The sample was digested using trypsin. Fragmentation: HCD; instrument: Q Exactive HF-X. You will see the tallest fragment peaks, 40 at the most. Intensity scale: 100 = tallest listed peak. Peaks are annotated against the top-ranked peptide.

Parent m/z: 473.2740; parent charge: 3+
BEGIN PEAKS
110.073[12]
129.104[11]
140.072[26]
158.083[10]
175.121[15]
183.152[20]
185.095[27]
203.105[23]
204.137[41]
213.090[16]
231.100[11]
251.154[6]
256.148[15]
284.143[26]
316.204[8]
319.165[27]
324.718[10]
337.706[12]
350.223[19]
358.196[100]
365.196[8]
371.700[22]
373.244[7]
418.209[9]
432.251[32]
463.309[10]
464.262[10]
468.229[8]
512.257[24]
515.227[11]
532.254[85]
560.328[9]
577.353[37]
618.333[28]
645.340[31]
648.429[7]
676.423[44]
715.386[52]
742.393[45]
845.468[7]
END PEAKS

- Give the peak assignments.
  175.12 -> y1; 418.21 -> y3; 532.25 -> y4; 645.34 -> y5; 742.39 -> y6; 371.70 -> y6++; 350.22 -> b3; 463.31 -> b4; 577.35 -> b5; 676.42 -> b6; 515.23 -> y4-NH3; 560.33 -> b5-NH3; 648.43 -> a6; 365.20 -> int. HLN; 110.07 -> Imm-H

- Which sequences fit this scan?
  IVHLNVPINNER
Certainty: almost certain, 99%